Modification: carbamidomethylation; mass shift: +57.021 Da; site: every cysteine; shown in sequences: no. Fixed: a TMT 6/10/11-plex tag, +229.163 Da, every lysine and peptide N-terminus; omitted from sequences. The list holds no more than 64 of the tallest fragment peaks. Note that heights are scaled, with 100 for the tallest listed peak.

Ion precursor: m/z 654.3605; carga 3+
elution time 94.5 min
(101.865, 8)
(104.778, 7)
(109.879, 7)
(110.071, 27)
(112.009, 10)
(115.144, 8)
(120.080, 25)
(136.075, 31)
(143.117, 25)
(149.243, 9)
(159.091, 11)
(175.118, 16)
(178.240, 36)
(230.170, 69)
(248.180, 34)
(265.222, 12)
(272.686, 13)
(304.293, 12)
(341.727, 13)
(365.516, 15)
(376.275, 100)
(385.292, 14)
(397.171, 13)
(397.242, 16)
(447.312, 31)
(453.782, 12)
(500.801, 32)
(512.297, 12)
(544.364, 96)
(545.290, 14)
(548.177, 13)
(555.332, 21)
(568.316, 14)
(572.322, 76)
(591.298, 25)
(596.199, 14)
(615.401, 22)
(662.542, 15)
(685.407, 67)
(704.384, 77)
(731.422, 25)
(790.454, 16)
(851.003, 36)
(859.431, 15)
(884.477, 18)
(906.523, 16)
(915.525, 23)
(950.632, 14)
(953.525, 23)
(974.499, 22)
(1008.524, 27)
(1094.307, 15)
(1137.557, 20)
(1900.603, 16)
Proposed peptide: DM[Oxidation]VLPTDTEVAPAK
How sure: 90%
Alternative assignments: -
Formula: C80[13C]8H147N17[15N]2O28S; Precursor error: +0.2 ppm; Share of listed intensity explained: 33%; Backbone bonds with an ion: 6 of 13; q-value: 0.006; Source protein: Microtubule-associated protein (MAP4, A0ABI8AQJ9); Protein positions: 336-349; Neutral mass: 1960.060 Da; Residues whose order the peaks leave open: D1-V3, P5-V10
Annotated peaks:
- 230.17: whole tag
- 272.69: y(3)++
- 376.28: y(1)+
- 447.31: y(2)+
- 544.36: y(3)+
- 591.30: b(3)+
- 615.40: y(4)+
- 704.38: b(4)+
- 884.48: b(6)-H2O+

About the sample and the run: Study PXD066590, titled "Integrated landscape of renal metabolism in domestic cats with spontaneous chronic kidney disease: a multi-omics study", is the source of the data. Sample origin: Felis catus. The sample: material: kidney cortex. Proteolytic enzyme: trypsin. Measured on Orbitrap Fusion Lumos.